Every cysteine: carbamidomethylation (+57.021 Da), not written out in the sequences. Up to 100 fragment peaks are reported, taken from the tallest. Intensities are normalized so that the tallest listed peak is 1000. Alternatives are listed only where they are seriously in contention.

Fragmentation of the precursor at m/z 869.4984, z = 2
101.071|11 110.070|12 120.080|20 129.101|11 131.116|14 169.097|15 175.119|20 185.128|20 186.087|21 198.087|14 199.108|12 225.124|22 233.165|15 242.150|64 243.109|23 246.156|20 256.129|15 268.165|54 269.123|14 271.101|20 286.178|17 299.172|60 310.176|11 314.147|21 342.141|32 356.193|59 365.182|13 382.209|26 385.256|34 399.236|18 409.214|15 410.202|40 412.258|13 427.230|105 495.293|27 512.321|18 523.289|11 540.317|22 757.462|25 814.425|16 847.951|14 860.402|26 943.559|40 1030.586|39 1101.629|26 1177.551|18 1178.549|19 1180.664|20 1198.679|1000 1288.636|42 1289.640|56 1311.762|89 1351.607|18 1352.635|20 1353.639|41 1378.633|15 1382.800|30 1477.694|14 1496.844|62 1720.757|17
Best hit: LQNALPASSVSTALPIR, very high, 99%
PTMs: none
Molecular formula: C76H132N22O24
Calculated monoisotopic mass: 1736.9785 Da
Precursor error: +2.2 ppm
Matched intensity: 77%
Backbone bonds with an ion: 10 of 16
Measured neutral mass: 1736.982 Da
Order taken from the database: L1-Q2, S9-V10, S11-L14, P15-I16
What each peak is:
101.071,immonium Q
169.097,internal-PA
175.119,y1
185.128,internal-AL
186.087,internal-NA
225.124,b2-17
242.150,b2
243.109,internal-QN
256.129,internal-PAS
268.165,internal-TAL-18
286.178,internal-TAL
299.172,internal-NAL
314.147,internal-QNA
356.193,b3
385.256,y3
399.236,a4
410.202,b4-17
427.230,b4
512.321,a5
523.289,b5-17
540.317,b5
757.462,y7
943.559,y9
1030.586,y10
1101.629,y11
1180.664,y12-18
1198.679,y12
1311.762,y13
1382.800,y14
1496.844,y15

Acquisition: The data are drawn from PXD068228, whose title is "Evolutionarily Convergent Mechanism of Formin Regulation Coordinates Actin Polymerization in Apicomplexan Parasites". Organism: Toxoplasma gondii ME49. Sample details: strain: ME49; extract: in-gel tryptic digest. Digestion protease: trypsin. The instrument used was Orbitrap Eclipse.